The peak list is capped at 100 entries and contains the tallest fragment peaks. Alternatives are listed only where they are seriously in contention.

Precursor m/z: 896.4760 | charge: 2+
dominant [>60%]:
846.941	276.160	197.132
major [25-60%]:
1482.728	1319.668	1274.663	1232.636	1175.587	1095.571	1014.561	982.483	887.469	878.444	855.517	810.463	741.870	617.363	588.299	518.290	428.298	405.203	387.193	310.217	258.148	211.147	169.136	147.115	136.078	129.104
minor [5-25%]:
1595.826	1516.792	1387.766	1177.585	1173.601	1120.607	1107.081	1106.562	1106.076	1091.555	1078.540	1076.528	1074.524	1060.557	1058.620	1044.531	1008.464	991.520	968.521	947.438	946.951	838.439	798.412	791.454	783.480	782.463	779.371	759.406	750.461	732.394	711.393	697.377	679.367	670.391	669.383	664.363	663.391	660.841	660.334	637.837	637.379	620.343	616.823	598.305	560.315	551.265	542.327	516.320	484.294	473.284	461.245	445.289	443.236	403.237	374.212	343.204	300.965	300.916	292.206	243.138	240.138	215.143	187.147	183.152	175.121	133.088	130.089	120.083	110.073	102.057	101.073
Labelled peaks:
immonium E: 102.06
immonium H: 110.07
y1-H2O+: 129.10
y1-NH3+: 130.09
immonium Y: 136.08
y1+: 147.12
a2+: 169.14
internal PI-CO: 183.15
b2+: 197.13
internal PI: 211.15
internal LE-CO: 215.14
internal LE: 243.14
y2-H2O+: 258.15
y2+: 276.16
b3-H2O+: 292.21
b3+: 310.22
internal PIY: 374.21
y3-H2O+: 387.19
y3+: 405.20
a4+: 445.29
internal PIYS: 461.25
b4+: 473.28
y4+: 518.29
b5+: 560.32
b10++: 588.30
internal PIYSH: 598.31
y10++: 616.82
y5+: 617.36
b11++: 637.84
y11++: 660.33
y11++ M+1: 660.84
a6+: 669.38
b6-H2O+: 679.37
b6+: 697.38
internal PIYSHL: 711.39
y6+: 732.39
y12++: 741.87
a7+: 782.46
y13++: 798.41
b7+: 810.46
y14++: 846.94
parent-H2O++: 887.47
y8+: 982.48
b9+: 1060.56
y9-NH3+: 1078.54
y9+: 1095.57
b10+: 1175.59
y10+: 1232.64
b11+: 1274.66
y11+: 1319.67
y12+: 1482.73
b13+: 1516.79
y13+: 1595.83
First choice: VPIYSHLSYDVLEEK
Confidence in the match: 99%
PTMs: none
Molecular formula: C83H126N18O26
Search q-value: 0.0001
Protein's organism: Brochothrix thermosphacta
Neutral mass: 1790.937 Da
Residues whose order the peaks leave open: S8-Y9

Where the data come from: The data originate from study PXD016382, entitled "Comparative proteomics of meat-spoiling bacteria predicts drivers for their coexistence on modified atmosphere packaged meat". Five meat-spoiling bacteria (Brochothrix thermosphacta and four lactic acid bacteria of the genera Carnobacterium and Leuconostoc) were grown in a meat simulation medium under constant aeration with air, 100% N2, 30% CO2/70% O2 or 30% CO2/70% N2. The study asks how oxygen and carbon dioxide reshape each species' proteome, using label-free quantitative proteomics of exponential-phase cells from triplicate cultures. Experimental condition: material: bacterial cells; medium: meat simulation medium; time: exponential growth phase. Proteins were proteolysed with trypsin. Which instrument and fragmentation? Q Exactive HF-X and HCD.